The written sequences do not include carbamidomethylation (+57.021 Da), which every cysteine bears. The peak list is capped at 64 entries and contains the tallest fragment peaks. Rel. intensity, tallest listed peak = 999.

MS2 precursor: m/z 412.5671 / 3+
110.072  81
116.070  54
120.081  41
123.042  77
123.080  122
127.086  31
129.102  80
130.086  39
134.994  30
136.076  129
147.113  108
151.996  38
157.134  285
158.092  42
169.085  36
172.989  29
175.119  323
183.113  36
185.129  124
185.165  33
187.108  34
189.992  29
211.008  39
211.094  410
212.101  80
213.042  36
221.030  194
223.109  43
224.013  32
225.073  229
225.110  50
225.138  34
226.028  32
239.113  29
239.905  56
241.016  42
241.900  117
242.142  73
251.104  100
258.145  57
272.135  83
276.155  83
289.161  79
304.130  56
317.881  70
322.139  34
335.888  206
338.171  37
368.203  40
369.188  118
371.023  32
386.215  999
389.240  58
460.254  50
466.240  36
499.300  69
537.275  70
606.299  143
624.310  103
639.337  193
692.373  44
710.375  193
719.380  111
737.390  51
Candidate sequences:
1) LTHNASLIPNR (99%)
Modified residues: none | Calculated mass: 1234.6782 Da | Intensity explained: 37% | Cleavages seen: 7 of 10 | Measured neutral mass: 1234.679 Da | Stretches of unproven order: L1-N4
Peak identities: 110.07 imm(H); 158.09 y1-NH3; 175.12 y1; 225.11 b4-NH3^2+; 272.14 y2-NH3; 289.16 y2; 368.20 y3-H2O; 369.19 y3-NH3; 386.22 y3; 466.24 b4; 499.30 y4; 537.28 b5; 606.30 b6-H2O; 624.31 b6; 719.38 b7-H2O; 737.39 b7

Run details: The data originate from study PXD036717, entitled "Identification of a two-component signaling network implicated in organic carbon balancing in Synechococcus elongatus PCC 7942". The sample material stems from Synechococcus elongatus PCC 7942 = FACHB-805. Recorded for this sample: strain: PCC 7942; material: cells; genotype: sucrose export strain (CscB-SPS); extract: streptavidin-enriched biotinylated proteins; comparison: ManS-APEX2 bait versus parent strain without fusion. The digesting enzyme was trypsin. Data were collected on Q Exactive. Peaks come from MaxQuant's processed lists, in which most multiply charged fragments are given as 1+.